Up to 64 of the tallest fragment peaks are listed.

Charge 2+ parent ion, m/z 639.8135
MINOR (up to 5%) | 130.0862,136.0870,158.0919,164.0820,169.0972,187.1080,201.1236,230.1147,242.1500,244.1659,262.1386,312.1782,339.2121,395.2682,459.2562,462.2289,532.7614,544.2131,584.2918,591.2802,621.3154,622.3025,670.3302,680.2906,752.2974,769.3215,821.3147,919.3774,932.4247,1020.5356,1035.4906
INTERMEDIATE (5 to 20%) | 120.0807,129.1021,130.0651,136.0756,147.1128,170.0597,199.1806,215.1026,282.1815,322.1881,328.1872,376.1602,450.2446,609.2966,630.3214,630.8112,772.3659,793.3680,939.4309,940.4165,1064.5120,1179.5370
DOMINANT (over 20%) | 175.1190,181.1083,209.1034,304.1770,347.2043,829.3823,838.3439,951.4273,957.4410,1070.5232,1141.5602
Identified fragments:
175.12,y1
347.20,y3
462.23,y4
609.30,y5
772.37,y6
829.38,y7
957.44,y8
1070.52,y9
1141.56,y10
209.10,b2
322.19,b3
450.24,b4
670.33,b6
932.42,b8
158.09,y1-17
591.28,y5-18
939.43,y8-18
940.42,y8-17
304.18,b3-18
181.11,a2
630.81,precursor-18^2+
242.15,internal LQ
120.08,immonium F
136.08,immonium Y
Peptide matches:
1. HALQGYFDTAR | near certain
Elemental formula: C57H83N17O17; Matched intensity: 68%; Backbone bonds with an ion: 9 of 10; Residues whose order the peaks leave open: T9-A10

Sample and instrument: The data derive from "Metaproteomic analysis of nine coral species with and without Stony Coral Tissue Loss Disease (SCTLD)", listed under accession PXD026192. The sample: organism: Dichocoenia stokesii; material: coral nubbin (tissue with skeleton). The sample was digested using trypsin. Recorded on Orbitrap Fusion Lumos.